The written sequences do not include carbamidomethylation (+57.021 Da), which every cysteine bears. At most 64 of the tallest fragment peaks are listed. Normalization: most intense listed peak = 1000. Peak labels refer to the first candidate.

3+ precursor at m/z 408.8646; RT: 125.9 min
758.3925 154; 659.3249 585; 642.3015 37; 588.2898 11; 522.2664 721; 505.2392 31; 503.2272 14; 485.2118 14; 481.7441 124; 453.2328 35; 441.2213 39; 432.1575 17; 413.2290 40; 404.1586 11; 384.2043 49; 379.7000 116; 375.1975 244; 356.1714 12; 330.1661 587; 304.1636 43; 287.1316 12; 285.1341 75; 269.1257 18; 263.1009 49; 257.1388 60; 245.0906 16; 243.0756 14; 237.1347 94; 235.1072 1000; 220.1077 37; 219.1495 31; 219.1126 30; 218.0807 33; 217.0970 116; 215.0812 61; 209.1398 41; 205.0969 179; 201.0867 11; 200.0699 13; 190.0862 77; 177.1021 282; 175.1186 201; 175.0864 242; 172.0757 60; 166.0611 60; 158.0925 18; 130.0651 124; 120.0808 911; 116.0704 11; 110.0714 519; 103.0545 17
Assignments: y1 +R 175.1186; y2 +E 304.1636; y3 +A 375.1975; y4 +F 522.2664; y5 +H 659.3249; y5^2+ 330.1661; y6 +V 758.3925; y6^2+ 379.7000; y7^2+ +F 453.2328; y8^2+ +G 481.7441; b2 +DF 263.1009; y1-NH3 158.0925; y2-NH3 287.1316; y4-NH3 505.2392; y5-NH3 642.3015; b2-H2O 245.0906; a2 235.1072; internal-FG-CO 177.1021; internal-AE 201.0867; internal-FG 205.0969; internal-VH-CO 209.1398; internal-FA 219.1126; internal-VH 237.1347; internal-HF-CO 257.1388; internal-HF 285.1341; internal-HFA 356.1714; internal-FVH 384.2043; internal-GFVH 441.2213; internal-HFAE 485.2118; immonium H 110.0714; immonium F 120.0808
Peptide: DFGFVHFAER
Confidence: 0.99
Modified residues: none
Chemical formula: C58H77N15O15
Share of listed intensity explained: 86%
Measured neutral mass: 1223.572 Da
Residues the ladder does not order: D1-F2

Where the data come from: Peptides were produced with trypsin as the protease. The data come from Q Exactive.